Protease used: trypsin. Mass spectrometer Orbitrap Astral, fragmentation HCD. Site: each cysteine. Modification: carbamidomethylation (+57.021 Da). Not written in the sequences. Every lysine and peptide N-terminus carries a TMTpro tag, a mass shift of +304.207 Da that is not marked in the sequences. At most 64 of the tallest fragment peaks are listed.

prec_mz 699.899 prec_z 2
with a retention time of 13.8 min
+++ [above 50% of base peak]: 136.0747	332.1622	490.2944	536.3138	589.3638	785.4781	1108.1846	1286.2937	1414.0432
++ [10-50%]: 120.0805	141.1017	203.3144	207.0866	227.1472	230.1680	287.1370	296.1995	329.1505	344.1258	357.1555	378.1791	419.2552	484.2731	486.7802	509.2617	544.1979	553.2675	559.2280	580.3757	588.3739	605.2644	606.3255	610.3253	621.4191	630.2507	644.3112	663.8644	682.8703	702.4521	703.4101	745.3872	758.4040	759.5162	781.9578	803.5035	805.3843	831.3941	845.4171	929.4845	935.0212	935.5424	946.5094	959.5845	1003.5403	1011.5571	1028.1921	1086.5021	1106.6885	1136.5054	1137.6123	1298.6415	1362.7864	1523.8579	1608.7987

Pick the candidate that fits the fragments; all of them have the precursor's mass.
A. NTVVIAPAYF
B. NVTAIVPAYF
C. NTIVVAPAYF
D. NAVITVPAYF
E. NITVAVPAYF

Chosen: D (NAVITVPAYF).

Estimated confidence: 99%
Peak labels: imm F at 120.0805; imm Y at 136.0747; y2+ at 329.1505; int. PAY at 332.1622; b1+ at 419.2552; b2+ at 490.2944; b3+ at 589.3638; b4+ at 702.4521; b5-H2O+ at 785.4781; b5+ at 803.5035